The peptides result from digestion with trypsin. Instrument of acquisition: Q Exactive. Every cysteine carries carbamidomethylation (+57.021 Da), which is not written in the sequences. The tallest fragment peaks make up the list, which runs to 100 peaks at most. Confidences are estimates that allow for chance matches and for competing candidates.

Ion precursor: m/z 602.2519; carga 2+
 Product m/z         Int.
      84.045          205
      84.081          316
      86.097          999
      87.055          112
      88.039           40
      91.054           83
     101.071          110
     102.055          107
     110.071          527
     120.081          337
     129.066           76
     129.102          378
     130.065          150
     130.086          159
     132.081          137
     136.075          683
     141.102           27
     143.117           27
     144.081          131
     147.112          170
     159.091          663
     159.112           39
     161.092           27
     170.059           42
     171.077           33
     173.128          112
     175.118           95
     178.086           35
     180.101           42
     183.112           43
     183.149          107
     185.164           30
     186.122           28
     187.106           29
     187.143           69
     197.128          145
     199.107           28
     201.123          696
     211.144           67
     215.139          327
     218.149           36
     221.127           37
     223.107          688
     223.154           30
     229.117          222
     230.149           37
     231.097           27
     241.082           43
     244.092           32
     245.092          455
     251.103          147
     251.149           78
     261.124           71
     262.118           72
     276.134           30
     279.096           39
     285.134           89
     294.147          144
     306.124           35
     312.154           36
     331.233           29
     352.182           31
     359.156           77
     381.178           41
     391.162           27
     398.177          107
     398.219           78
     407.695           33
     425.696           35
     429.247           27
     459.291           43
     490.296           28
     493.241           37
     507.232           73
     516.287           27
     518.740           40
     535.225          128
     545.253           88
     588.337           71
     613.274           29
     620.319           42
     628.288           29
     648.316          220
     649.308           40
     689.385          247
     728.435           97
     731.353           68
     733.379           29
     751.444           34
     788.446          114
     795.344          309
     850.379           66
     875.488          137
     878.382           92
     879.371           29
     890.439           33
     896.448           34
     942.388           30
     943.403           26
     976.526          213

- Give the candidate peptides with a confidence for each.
  SYFHLM(+15.99)M(+15.99)WG [almost certain]

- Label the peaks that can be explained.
  86.097 = immonium L/I | 110.071 = immonium H | 120.081 = immonium F | 136.075 = immonium Y | 159.091 = immonium W | 223.107 = a2 | 251.103 = b2 | 262.118 = y2 | 398.177 = b3 | 398.219 = int FHL | 507.232 = a4 | 535.225 = b4 | 545.253 = int FHLM(+15.99) | 620.319 = a5 | 648.316 = b5 | 731.353 = b6-CH4SO | 795.344 = b6 | 878.382 = b7-CH4SO | 942.388 = b7
Likely co-fragmented peptide: DLTSVTEQLAK, charge 2, m/z 602.83; its peaks: 147.112 = y1 | 218.149 = y2 | 229.117 = b2 | 331.233 = y3 | 459.291 = y4 | 588.337 = y5 | 689.385 = y6 | 788.446 = y7 | 875.488 = y8 | 976.526 = y9